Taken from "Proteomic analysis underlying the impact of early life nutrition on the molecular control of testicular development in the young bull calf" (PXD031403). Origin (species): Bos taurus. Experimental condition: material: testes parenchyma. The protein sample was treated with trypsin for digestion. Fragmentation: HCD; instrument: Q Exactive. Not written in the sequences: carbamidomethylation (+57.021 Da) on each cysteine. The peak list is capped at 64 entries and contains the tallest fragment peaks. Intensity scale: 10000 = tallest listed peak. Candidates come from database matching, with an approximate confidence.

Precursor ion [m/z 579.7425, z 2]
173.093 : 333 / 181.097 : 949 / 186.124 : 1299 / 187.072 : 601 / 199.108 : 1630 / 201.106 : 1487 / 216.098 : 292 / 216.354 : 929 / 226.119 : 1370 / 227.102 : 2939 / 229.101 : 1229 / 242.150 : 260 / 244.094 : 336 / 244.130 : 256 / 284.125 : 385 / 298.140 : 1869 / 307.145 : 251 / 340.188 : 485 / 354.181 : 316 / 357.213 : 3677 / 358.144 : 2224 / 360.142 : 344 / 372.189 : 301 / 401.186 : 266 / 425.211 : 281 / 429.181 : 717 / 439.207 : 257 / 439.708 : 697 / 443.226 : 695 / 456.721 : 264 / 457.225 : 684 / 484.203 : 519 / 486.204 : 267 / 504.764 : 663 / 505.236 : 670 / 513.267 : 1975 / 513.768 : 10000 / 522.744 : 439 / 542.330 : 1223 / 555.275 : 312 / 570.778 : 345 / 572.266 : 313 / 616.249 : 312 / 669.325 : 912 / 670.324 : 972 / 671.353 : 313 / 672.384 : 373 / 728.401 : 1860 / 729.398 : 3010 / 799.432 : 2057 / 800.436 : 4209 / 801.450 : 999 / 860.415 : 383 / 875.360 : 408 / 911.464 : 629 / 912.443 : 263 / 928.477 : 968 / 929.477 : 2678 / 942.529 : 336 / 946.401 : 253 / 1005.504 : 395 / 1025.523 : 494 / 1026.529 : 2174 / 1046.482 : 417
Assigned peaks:
429.181,y(6)-H2O++
875.360,y(6)
284.125,b(3)
946.401,y(7)
307.145,y(2)
Shortlist:
1. DPAFYEECK (confidence 90%)
PTMs: only the fixed ones
Calculated mass: 1157.4699 Da
Explained intensity: 3%
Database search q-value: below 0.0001
Protein match: COX assembly mitochondrial protein homolog (CMC1, Q3SZM6)
Residues: 70-78
Species: Bos taurus
Neutral mass: 1157.470 Da
Another precursor seems to contribute: MPEAGEGKPQI [z=2] - b(2) 229.101, y(3) 357.213, b(3) 358.144, b(5) 486.204, y(5) 542.330, y(8) 799.432, y(9) 928.477, y(10) 1025.523